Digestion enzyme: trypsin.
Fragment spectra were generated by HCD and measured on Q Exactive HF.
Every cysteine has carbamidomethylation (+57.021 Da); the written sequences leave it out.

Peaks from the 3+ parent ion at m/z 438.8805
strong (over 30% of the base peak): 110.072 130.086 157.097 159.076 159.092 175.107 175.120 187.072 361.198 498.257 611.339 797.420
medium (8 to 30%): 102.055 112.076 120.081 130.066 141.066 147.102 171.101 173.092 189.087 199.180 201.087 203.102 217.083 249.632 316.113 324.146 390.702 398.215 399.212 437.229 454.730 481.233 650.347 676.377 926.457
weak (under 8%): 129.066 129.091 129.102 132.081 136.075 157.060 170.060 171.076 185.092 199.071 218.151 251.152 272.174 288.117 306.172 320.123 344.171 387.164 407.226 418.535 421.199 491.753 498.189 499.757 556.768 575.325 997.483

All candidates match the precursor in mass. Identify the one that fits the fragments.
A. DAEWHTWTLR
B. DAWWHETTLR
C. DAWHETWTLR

The answer is A, DAEWHTWTLR. How many b and y ions match? 7 for A, 2 for B and 5 for C.

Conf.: very strong, 99%
Peak assignments: a2 at 159.076, immonium W at 159.092, immonium H at 110.072, b2 at 187.072, y1 at 175.120, immonium E at 102.055, b3 at 316.113, y5 at 676.377, y6-H2O++ at 398.215, b5++ at 320.123, a3 at 288.117, y4 at 575.325, y7-NH3++ at 491.753, y6++ at 407.226, int AEW at 387.164